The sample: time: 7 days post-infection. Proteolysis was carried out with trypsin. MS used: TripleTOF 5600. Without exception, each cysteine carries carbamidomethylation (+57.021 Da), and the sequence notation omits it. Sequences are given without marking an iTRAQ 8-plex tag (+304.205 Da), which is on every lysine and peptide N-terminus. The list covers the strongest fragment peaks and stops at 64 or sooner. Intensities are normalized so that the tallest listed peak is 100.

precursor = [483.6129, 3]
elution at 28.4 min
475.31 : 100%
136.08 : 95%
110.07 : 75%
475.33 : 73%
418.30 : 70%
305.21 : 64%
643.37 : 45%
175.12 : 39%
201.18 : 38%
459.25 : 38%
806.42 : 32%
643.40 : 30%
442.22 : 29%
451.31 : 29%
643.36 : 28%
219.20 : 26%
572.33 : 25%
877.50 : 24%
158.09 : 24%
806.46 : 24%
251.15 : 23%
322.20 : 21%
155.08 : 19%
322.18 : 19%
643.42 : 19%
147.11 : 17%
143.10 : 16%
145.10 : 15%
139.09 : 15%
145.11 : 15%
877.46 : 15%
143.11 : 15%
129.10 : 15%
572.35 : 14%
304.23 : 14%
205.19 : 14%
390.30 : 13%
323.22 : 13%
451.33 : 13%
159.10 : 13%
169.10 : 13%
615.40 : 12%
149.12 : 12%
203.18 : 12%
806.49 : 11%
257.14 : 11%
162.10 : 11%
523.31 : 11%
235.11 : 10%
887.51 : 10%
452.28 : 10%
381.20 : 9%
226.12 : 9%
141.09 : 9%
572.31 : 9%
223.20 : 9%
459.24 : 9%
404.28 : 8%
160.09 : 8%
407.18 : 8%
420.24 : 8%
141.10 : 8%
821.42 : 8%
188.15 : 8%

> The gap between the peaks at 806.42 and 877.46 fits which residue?
With a residue mass of 71.04, alanine (A) matches the gap of 71.04.

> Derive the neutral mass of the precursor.
It is 1447.817 Da, since (m/z − 1.00728) × 3 gives that value.

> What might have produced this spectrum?
1. IGPAYALHFR (99%)

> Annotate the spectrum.
136.08,Imm-Y
110.07,Imm-H
475.33,b(2)
418.30,b(1)
305.21,cleaved tag
643.37,y(5)
175.12,y(1)
459.25,y(3)
806.42,y(6)
643.40,b(4)
442.22,y(3)-17
572.33,y(4)
877.50,b(6)
158.09,y(1)-17
806.46,b(5)
251.15,int(LH)
322.18,y(2)
877.46,y(7)
390.30,a(1)
169.10,int(PA)
235.11,int(AY)

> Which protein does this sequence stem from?
FERM domain-containing protein (EPB41L4B, A0ABI7WJD4), residues 153 to 162.

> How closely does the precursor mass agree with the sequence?
Theoretical m/z = 483.6154, thus error = -5.1 ppm.

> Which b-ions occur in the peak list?
b1, b2, b4, b5 and b6.